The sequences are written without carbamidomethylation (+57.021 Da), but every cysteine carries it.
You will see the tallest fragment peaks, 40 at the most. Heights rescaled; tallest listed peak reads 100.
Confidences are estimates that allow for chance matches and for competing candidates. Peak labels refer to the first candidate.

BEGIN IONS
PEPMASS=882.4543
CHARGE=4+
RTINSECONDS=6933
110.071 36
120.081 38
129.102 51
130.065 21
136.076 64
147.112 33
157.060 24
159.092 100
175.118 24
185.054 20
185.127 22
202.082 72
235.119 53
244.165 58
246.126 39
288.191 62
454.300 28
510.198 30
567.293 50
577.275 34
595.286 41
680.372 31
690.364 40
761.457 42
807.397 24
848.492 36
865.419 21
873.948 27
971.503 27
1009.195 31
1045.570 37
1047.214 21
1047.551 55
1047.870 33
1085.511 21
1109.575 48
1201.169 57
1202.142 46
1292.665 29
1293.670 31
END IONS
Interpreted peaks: Imm-H 110.071, Imm-F 120.081, y1-18 129.102, Imm-Y 136.076, y1 147.112, Imm-W 159.092, b2-17 185.054, b2 202.082, y2 244.165, y4 454.300, b15-18^2 865.419, y19^2 1045.570, y28^3 1047.214, y28^3+i 1047.551
Peptide call: SNWDLEFPHPTLPNVDYVGGLHCKPAKPLPK
Certainty: 60%

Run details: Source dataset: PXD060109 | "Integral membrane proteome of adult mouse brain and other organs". Sample origin: Mus musculus. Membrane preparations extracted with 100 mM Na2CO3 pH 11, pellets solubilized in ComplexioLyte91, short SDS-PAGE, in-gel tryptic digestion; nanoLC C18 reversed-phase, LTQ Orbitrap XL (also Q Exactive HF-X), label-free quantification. Recorded for this sample: genotype: wild type; material: kidney; extract: integral membrane fraction (carbonate-extracted); time: adult. Protease used: trypsin.